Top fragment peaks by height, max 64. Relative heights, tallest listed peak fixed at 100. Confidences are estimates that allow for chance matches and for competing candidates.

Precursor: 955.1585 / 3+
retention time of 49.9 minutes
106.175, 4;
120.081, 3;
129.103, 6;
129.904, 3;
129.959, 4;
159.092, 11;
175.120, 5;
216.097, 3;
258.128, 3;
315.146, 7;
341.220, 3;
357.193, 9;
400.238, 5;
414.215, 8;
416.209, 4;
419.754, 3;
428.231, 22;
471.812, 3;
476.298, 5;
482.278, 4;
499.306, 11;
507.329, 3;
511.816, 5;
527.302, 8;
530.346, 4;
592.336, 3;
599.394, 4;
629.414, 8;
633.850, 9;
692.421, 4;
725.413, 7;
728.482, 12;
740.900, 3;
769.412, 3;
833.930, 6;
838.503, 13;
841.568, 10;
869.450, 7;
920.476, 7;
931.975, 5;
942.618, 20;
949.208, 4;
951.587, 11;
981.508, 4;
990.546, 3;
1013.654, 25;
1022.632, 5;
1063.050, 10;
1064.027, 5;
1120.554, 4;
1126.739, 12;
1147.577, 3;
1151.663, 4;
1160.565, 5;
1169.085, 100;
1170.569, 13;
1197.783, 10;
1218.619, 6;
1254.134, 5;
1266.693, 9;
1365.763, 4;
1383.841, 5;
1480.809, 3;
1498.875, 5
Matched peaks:
  120.081 imm. F
  159.092 imm. W
  175.120 y1
  315.146 int. GWA
  357.193 b3
  400.238 a4
  414.215 int. GWAV
  428.231 b4
  499.306 a5
  527.302 b5
  592.336 y5
  920.476 y9
  931.975 y18^2
  981.508 y19^2
  1063.050 y20^2
  1120.554 y21^2
  1160.565 y22-17^2
  1169.085 y22^2
  1218.619 y23^2
  1254.134 y24^2
ID: LGWAVPDYVTVNSIAELDAAADRFGGR
Posterior probability: 90%
Explained intensity: 45%
Bond coverage: 10 of 26
Species: Nitratidesulfovibrio vulgaris
Likely co-fragmented peptide: MQRPLVIIAEDVDGEALATLVVNKLR (3+), giving b3 416.209, y4 530.346, y5 629.414, b6 725.413, y6 728.482, b7 838.503, y7 841.568, y8 942.618, b8 951.587, y9 1013.654, y10 1126.739, b10 1151.663, b11 1266.693, b12 1365.763, y13 1383.841, y14 1498.875

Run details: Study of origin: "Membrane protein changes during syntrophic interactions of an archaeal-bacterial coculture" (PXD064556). Species in the dataset: Nitratidesulfovibrio vulgaris str. Hildenborough and Methanococcus maripaludis S2. Sample details: material: whole cells; medium: CCMA medium, anaerobic, 37 °C; time: stationary phase. Enzyme: trypsin. Peptides were fragmented with HCD and the spectra were recorded on Orbitrap Exploris 480.